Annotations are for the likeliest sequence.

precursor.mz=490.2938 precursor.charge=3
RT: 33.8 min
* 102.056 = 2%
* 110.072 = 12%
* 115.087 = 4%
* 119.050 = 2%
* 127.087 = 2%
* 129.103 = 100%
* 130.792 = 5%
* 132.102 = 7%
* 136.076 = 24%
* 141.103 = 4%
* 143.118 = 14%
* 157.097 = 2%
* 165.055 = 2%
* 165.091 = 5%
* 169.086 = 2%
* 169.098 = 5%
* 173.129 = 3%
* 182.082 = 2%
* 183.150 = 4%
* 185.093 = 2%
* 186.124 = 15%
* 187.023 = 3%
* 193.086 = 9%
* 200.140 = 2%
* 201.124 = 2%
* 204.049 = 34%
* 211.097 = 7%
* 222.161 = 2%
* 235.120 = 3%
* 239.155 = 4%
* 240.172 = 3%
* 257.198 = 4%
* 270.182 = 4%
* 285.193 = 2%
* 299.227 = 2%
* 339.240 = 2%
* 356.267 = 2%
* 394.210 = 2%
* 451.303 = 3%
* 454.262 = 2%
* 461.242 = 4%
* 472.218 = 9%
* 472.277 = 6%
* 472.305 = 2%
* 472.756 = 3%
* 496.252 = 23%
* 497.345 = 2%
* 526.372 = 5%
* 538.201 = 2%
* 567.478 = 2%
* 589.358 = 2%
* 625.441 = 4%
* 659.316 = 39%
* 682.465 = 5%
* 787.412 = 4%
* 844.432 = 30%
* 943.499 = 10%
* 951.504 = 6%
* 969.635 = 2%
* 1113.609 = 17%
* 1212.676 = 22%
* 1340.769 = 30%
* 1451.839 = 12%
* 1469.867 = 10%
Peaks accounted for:
| m/z | ion |
|---|---|
| 182.082 | y1+ +Y |
| 496.252 | y4+ +GTR |
| 659.316 | y5+ +Y |
| 787.412 | y6+ +K |
| 394.210 | y6++ |
| 844.432 | y7+ +G |
| 943.499 | y8+ +V |
| 1113.609 | y10+ +GI |
| 1212.676 | y11+ +V |
| 1340.769 | y12+ +K |
| 257.198 | b2+ +KK |
| 129.103 | b2++ |
| 356.267 | b3+ +V |
| 526.372 | b5+ +GI |
| 625.441 | b6+ +V |
| 682.465 | b7+ +G |
| 240.172 | b2-NH3+ |
| 339.240 | b3-NH3+ |
| 157.097 | int. VG |
| 186.124 | int. GK |
| 270.182 | int. VGI |
| 285.193 | int. KVG |
| 136.076 | Y immonium |
Assignment: KKVGIVGKYGTRY - firm, 99%
Modified residues: none
Calculated monoisotopic mass: 1467.8562 Da
Precursor mass error: +2.3 ppm
Explained intensity: 63%
Bonds covered: 9 of 12
Source protein: Large ribosomal subunit protein eL43 (RPL37A, P61513)
Neutral mass: 1467.860 Da
Residues whose order the peaks leave open: G4-I5, G10-R12

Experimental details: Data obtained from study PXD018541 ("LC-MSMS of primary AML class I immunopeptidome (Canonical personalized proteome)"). Species: Homo sapiens. Sample conditions: material: leukemic blasts; clinical group: acute myeloid leukemia; extract: MHC class I peptides. Digestion enzyme: none used. Analysis was carried out on Q Exactive HF.